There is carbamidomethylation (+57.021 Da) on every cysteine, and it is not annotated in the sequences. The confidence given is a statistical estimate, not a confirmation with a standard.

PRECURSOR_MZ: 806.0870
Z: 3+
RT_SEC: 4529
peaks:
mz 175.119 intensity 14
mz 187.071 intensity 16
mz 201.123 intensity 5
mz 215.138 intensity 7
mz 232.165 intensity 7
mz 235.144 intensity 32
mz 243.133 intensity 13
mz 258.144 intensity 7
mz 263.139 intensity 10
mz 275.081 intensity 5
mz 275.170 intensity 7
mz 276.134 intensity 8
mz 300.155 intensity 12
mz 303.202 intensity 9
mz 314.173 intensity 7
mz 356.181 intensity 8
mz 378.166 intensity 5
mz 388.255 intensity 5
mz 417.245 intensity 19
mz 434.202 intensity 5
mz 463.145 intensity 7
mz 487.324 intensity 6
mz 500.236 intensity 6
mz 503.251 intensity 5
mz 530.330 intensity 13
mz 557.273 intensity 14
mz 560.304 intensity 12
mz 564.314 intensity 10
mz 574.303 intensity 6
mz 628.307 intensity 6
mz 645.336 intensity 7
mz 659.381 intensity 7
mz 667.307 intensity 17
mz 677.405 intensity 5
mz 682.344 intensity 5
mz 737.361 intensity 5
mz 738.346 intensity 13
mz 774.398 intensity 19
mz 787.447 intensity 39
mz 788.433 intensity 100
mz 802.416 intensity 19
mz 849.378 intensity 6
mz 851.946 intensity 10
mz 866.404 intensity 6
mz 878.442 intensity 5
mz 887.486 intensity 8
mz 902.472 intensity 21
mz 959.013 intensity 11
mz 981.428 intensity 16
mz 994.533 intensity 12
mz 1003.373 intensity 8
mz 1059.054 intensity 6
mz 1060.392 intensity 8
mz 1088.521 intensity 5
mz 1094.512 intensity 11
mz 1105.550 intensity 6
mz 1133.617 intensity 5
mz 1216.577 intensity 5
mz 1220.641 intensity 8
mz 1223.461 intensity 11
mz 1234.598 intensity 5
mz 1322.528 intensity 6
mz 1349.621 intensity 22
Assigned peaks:
- y2 +QK, 275.17
- y3 +I, 388.26
- y4 +V, 487.32
- y14^2, 802.42
- y15^2 +V, 851.95
- y16^2 +T, 902.47
- y17^2 +L, 959.01
- y18^2 +A, 994.53
- y19^2 +E, 1059.05
- b2 +GE, 187.07
- b3 +L, 300.16
- b5 +EA, 500.24
- y2-NH3, 258.14
- y13-NH3^2, 737.36
- internal LEA, 314.17
Leading candidate: GELEALTVIQNDGHSHLDVIQK, 99%
Mods: none; Calculated mass: 2415.2394 Da; Precursor error: -0.1 ppm; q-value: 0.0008; Precursor neutral mass: 2415.239 Da; Residues the ladder does not order: G1-E2, I9-D18, Q21-K22

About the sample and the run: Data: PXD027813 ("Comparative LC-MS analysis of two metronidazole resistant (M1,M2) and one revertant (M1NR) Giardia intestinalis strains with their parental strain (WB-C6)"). The origin of the sample is Giardia lamblia ATCC 50803. Conditions of this sample: material: trophozoite cells; medium: TYI-S-33; strain: WB-C6; genotype: parental, metronidazole sensitive. The digesting enzyme was trypsin. Data were collected with HCD fragmentation on Q Exactive Plus.